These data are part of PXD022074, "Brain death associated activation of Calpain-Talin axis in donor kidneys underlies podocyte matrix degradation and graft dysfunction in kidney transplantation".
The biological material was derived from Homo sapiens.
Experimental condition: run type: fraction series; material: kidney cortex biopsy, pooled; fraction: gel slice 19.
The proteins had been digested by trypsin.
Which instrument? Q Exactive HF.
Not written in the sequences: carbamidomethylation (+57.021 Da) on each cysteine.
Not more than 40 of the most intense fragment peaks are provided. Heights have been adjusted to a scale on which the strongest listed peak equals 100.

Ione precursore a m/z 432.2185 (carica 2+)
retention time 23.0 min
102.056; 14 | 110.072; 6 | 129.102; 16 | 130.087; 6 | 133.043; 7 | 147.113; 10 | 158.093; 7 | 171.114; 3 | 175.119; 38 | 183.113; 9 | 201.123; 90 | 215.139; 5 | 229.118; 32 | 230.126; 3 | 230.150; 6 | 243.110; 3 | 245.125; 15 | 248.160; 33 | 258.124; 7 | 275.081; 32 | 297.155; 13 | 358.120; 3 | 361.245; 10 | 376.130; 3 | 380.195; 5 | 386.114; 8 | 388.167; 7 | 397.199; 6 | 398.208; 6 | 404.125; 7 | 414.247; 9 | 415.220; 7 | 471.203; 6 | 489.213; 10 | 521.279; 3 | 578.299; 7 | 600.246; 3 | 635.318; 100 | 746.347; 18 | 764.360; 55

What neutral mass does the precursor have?
862.422 Da, where the mass equals 2 times (m/z − 1.00728).

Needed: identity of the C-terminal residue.
Lysine, i.e. K.

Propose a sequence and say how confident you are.
1. VEGGCITK, probability 0.99

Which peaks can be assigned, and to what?
147.113 is y1, 248.160 is y2, 361.245 is y3, 521.279 is y4, 578.299 is y5, 635.318 is y6, 764.360 is y7, 229.118 is b2, 129.102 is y1-H2O, 130.087 is y1-NH3, 230.150 is y2-H2O, 746.347 is y7-H2O, 201.123 is a2, 215.139 is internal-IT, 275.081 is internal-GGC, 388.167 is internal-GGCI, 404.125 is internal-EGGC, 102.056 is Imm-E, 133.043 is Imm-C(cam)

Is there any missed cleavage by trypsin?
No.